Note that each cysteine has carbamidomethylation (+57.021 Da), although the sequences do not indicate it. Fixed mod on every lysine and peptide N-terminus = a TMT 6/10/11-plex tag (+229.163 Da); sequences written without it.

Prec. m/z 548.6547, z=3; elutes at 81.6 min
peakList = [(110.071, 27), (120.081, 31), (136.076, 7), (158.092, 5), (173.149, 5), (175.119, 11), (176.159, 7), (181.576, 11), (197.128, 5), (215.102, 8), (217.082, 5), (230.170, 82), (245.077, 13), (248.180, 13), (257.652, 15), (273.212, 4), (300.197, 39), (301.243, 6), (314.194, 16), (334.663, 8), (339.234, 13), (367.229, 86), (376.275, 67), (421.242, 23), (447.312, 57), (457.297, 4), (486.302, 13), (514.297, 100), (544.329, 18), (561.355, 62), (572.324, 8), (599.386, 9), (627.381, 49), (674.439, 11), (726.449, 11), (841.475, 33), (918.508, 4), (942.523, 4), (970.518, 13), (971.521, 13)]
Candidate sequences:
#1 HFIVDELNAK	secure
Bonds covered: 9 of 9 | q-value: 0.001 | Taxon: Mus musculus | Observed mass: 1642.942 Da | Order not fixed by the main ion series: none
Ion assignments: y1 376.275 | y2 447.312 | y3 561.355 | y4 674.439 | y6 918.508 | b1 367.229 | b2 514.297 | b2++ 257.652 | b3 627.381 | b3++ 314.194 | b4 726.449 | b5 841.475 | b5++ 421.242 | b6 970.518 | y3-NH3 544.329 | a1 339.234 | a2 486.302 | a3 599.386 | a6 942.523 | VD internal 215.102 | DE-CO internal 217.082 | DE internal 245.077 | imm. H 110.071 | imm. F 120.081 | whole tag 230.170 | b6 13C 971.521

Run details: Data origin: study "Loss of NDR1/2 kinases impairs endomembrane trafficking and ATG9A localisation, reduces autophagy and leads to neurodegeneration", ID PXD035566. The sample was obtained from Mus musculus. Experimental condition: strain: C57BL/6J background; material: hippocampus; time: postnatal day 20; extract: total proteome (phospho-enrichment flow-through), high-pH reversed-phase fraction; tmt mix: 5 control and 5 Ndr1/2 double knockout hippocampi; fraction: high-pH fraction 4. The digest was prepared with trypsin. Mass spectrometer: Orbitrap Eclipse. Fragmentation method: HCD.